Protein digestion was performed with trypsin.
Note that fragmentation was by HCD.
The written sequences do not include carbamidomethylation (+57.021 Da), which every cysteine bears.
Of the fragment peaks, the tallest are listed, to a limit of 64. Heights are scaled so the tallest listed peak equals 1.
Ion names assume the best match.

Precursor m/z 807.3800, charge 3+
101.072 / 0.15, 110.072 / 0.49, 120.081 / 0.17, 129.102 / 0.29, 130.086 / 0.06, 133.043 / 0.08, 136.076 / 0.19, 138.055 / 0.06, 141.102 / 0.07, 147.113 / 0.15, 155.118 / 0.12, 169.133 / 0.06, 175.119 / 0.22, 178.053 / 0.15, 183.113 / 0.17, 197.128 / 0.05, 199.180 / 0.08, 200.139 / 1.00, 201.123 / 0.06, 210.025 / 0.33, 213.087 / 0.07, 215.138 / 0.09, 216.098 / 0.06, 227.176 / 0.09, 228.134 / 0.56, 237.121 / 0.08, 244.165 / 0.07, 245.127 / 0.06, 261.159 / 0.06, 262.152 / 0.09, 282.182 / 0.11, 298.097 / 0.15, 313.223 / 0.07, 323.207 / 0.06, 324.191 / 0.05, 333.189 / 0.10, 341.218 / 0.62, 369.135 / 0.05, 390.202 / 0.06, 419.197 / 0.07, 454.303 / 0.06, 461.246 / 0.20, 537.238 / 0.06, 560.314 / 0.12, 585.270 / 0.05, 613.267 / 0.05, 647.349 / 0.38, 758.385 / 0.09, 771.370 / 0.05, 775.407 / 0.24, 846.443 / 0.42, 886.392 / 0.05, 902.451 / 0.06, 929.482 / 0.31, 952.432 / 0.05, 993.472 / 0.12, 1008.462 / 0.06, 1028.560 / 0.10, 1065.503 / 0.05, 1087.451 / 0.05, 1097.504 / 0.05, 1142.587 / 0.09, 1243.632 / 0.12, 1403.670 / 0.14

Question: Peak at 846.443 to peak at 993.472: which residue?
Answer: The step is 147.029; methionine (M) with oxidation has residue mass 147.035 and matches it.

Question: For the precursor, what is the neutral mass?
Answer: By the relation M = (m/z − 1.00728) × 3, M is 2419.118 Da.

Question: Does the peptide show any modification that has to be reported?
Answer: Modified: yes (oxidation on M13).

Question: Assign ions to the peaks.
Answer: y1 +R (175.119), y2 +S (262.152), y3 +A (333.189), y4 +Q (461.246), y5 +V (560.314), y6 +S (647.349), y7 +Q (775.407), y8 +A (846.443), y9 +M(ox) (993.472), b2 +NL (228.134), b3 +L (341.218), b4 +L (454.303), y2-NH3 (245.127), y7-NH3 (758.385), y9-CH4SO (929.482), y11-CH4SO (1142.587), y13-CH4SO (1403.670), b3-H2O (323.207), b3-NH3 (324.191), a2 (200.139), a3 (313.223), internal LL-CO (199.180), internal TN (216.098), internal LL (227.176), internal CH (298.097), internal ACH (369.135), imm(Q) (101.072), imm(H) (110.072), imm(C(cam)) (133.043)

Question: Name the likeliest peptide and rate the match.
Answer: NLLLMACHCTNVM(ox)AQSVQASR 0.95